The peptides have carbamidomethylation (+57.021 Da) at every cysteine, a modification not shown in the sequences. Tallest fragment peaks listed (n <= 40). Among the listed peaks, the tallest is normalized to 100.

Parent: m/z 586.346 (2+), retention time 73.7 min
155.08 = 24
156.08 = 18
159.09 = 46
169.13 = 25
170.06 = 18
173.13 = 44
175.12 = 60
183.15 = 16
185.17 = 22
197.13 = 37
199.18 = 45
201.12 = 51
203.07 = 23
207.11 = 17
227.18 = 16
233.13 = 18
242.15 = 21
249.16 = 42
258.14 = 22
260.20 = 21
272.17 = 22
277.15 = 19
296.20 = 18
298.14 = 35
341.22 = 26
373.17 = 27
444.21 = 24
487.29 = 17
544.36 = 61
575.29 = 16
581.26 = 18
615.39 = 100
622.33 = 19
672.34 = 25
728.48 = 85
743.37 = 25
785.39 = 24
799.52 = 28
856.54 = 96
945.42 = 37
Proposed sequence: DSLGALAGAIRK
ID confidence: firm
Alternatives: nothing close
Elemental formula: C50H90N16O16
Theoretical neutral mass: 1170.6721 Da
Backbone bonds with an ion: 6 of 11
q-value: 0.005
Measured neutral mass: 1170.677 Da
Residues the ladder does not order: D1-S2, G8-K12
Ions assigned:
155.08 = 24 "?"
156.08 = 18 "?"
159.09 = 46 "?"
169.13 = 25 "?"
170.06 = 18 "?"
173.13 = 44 "?"
175.12 = 60 "?"
183.15 = 16 "?"
185.17 = 22 "?"
197.13 = 37 "?"
199.18 = 45 "?"
201.12 = 51 "?"
203.07 = 23 "b2"
207.11 = 17 "?"
227.18 = 16 "?"
233.13 = 18 "?"
242.15 = 21 "internal LGA"
249.16 = 42 "?"
258.14 = 22 "internal SLG"
260.20 = 21 "?"
272.17 = 22 "?"
277.15 = 19 "?"
296.20 = 18 "?"
298.14 = 35 "b3-H2O"
341.22 = 26 "?"
373.17 = 27 "b4"
444.21 = 24 "b5"
487.29 = 17 "?"
544.36 = 61 "y5"
575.29 = 16 "?"
581.26 = 18 "?"
615.39 = 100 "y6"
622.33 = 19 "?"
672.34 = 25 "?"
728.48 = 85 "y7"
743.37 = 25 "?"
785.39 = 24 "?"
799.52 = 28 "y8"
856.54 = 96 "y9"
945.42 = 37 "?"

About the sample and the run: The proteins were cleaved with trypsin. Instrument used: Q Exactive.